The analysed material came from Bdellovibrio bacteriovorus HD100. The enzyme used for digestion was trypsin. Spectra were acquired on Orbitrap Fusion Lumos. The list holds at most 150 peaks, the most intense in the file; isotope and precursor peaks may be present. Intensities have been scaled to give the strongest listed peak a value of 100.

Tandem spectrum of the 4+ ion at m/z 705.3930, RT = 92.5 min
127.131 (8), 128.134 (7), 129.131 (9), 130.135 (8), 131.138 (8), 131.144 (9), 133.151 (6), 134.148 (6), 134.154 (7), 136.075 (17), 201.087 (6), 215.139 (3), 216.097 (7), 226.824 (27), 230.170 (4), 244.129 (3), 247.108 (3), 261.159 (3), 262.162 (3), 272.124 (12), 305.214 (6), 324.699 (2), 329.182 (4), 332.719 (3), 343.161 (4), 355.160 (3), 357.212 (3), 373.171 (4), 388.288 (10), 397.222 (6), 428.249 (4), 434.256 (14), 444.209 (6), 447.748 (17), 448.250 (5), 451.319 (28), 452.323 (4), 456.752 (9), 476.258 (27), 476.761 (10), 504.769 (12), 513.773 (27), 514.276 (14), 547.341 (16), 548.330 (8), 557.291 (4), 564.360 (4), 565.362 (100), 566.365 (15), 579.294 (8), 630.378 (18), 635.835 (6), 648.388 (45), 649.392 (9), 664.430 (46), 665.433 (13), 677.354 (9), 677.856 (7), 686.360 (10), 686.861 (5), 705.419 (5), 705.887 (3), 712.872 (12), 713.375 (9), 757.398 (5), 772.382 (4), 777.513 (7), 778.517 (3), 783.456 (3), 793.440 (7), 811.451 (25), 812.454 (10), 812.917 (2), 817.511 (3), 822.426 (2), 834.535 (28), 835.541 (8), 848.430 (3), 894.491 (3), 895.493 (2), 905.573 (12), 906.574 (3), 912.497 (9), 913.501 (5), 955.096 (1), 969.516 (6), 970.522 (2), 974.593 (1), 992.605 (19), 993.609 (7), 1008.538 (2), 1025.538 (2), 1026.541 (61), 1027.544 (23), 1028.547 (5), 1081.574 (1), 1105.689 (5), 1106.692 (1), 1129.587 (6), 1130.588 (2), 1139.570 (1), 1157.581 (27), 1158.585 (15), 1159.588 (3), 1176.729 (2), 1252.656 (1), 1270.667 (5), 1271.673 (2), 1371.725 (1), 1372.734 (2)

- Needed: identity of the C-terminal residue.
  K (lysine).

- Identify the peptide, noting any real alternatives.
  (+304.21)-ELTYTGGMITAAEALSAGLVNK(+304.21), very high

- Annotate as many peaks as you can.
  565.362 y2
1026.541 b7
664.430 y3
648.388 b3
451.319 y1
834.535 y5
1157.581 b8
811.451 b4
1027.544 b7+i
992.605 y7
630.378 b3-H2O
136.075 Y immonium
547.341 b2
1158.585 b8+i
566.365 y2+i
434.256 b1
665.433 y3+i
905.573 y6
272.124 AAE internal
812.454 b4+i
131.144 tag reporter
649.392 b3+i
912.497 b5
129.131 tag reporter
548.330 y2-NH3
127.131 tag reporter
131.138 tag reporter
130.135 tag reporter
835.541 y5+i
128.134 tag reporter
216.097 TGG internal
777.513 y4
793.440 b4-H2O
993.609 y7+i
134.154 tag reporter
201.087 AE internal
969.516 b6
134.148 tag reporter
305.214 intact tag
1129.587 a8
133.151 tag reporter
1270.667 b9
1105.689 y8
913.501 b5+i
1028.547 b7+2i
452.323 y1+i
373.171 TAAE internal
329.182 LSAG internal
343.161 AAEA internal
817.511 y5-NH3
906.574 y6+i
783.456 a4
215.139 LT internal
1159.588 b8+2i
778.517 y4+i
244.129 TAA internal
357.212 ITAA internal
332.719 y3^2
894.491 b5-H2O
895.493 b5-H2O+i
1176.729 y9
1271.673 b9+i
1130.588 a8+i
1008.538 b7-H2O
970.522 b6+i
1372.734 b10+i
1139.570 b8-H2O
1252.656 b9-H2O
974.593 y7-H2O
1106.692 y8+i
1371.725 b10